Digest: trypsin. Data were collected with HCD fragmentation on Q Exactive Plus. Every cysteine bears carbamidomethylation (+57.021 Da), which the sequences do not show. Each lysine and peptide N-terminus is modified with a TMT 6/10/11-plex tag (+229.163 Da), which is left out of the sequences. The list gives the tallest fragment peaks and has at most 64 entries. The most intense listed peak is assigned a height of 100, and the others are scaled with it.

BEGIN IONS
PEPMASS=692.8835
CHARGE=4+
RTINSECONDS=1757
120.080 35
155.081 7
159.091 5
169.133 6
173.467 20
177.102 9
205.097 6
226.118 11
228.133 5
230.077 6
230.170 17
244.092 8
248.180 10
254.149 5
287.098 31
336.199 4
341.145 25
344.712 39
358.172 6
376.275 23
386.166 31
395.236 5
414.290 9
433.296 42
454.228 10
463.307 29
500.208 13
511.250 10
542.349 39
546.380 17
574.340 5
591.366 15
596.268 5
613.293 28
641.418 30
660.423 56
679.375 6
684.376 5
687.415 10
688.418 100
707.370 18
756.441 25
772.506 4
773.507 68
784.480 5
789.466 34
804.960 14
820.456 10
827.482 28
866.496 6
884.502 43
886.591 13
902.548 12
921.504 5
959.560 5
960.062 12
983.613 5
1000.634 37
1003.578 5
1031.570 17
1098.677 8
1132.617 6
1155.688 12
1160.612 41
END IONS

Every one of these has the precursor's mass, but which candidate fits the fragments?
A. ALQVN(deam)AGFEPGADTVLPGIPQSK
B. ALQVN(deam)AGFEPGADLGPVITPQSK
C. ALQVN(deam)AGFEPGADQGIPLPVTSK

It is B, ALQVN(deam)AGFEPGADLGPVITPQSK. The b and y ions that match come to 14 for A, 19 for B and 11 for C.

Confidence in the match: 99%
Ion assignments: 376.28 is y1, 463.31 is y2, 591.37 is y3, 688.42 is y4, 344.71 is y4++, 789.47 is y5, 395.24 is y5++, 902.55 is y6, 1098.68 is y8, 1155.69 is y9, 804.96 is y14++, 414.29 is b2, 542.35 is b3, 641.42 is b4, 756.44 is b5, 827.48 is b6, 884.50 is b7, 1031.57 is b8, 1160.61 is b9, 574.34 is y3-NH3, 336.20 is y4-NH3++, 983.61 is y7-H2O, 866.50 is b7-H2O, 1003.58 is a8, 1132.62 is a9, 155.08 is PG internal, 177.10 is GF-CO internal, 205.10 is GF internal, 226.12 is PQ internal, 228.13 is QV internal, 244.09 is N(deam)AG internal, 254.15 is GPV internal, 341.15 is PGAD internal, 454.23 is PGADL internal, 511.25 is PGADLG internal, 120.08 is F immonium, 230.17 is whole tag